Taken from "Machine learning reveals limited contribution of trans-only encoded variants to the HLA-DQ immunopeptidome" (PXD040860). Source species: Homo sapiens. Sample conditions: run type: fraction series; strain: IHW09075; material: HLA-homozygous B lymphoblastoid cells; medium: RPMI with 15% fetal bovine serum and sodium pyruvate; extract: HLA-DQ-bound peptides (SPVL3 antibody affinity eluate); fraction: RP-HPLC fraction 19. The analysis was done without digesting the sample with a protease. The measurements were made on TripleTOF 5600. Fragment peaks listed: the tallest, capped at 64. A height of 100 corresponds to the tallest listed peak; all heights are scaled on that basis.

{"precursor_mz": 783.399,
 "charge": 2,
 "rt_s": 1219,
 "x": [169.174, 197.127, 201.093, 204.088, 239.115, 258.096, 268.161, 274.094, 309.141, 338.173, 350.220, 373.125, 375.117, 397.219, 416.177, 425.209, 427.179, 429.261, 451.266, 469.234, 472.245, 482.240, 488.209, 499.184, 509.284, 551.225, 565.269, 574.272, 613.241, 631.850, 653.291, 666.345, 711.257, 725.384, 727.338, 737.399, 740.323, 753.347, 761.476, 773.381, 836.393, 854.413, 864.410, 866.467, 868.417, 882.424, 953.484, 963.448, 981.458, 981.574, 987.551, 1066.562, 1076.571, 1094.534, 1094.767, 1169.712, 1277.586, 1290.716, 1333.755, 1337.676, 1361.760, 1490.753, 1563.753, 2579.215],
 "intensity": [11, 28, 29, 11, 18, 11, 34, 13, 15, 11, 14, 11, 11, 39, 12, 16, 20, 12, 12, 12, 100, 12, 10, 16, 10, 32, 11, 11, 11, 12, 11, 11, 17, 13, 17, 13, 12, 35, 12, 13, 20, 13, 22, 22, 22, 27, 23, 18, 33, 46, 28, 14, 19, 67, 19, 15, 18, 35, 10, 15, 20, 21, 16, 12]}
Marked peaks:
350.220,internal-HVI
375.117,internal-DSGD
451.266,internal-THVI
472.245,y5
482.240,b10-H2O^2+
488.209,b5
727.338,b8-H2O
854.413,a9
864.410,b9-H2O
882.424,b9
953.484,a10
963.448,b10-H2O
981.458,b10
1066.562,a11
1076.571,b11-H2O
1094.534,b11
1290.716,b13
1337.676,y14
1361.760,b14
1490.753,b15
Sequences that fit:
1. IDSGDGVTHVIPVAEG (0.99)
Molecular formula: C67H108N18O25; Matched intensity: 40%; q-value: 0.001; Order taken from the database: I1-D2, S3-D5, G6-H9, P12-V13